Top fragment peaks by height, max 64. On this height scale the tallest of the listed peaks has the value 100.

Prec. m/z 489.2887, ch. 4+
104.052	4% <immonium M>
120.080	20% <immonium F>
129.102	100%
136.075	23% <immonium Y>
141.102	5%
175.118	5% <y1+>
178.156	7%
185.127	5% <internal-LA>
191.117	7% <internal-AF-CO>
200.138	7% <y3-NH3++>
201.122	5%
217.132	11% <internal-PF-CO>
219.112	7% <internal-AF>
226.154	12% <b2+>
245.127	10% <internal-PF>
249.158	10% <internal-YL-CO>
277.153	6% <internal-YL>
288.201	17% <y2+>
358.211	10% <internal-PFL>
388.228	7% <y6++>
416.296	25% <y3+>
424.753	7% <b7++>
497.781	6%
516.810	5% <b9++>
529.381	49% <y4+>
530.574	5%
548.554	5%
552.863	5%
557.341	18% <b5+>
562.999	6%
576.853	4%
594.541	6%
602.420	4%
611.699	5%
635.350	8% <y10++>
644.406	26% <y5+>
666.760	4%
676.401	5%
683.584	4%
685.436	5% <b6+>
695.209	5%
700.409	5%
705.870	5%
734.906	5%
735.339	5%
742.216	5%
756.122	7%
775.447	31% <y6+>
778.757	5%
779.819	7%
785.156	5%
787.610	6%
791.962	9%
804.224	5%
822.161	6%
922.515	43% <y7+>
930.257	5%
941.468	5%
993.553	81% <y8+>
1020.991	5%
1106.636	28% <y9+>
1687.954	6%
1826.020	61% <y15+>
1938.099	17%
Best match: KPFLAKYLAFMDLKLR
Match probability: 0.99
Alternatives: none in contention
Mods: none
Molecular formula: C95H152N22O20S
Calculated monoisotopic mass: 1953.1274 Da
Precursor error: -0.9 ppm
Bonds covered: 13 of 15
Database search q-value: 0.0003
Observed mass: 1953.126 Da

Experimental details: Taxon: Bos taurus. These are peptides measured without any protease digest.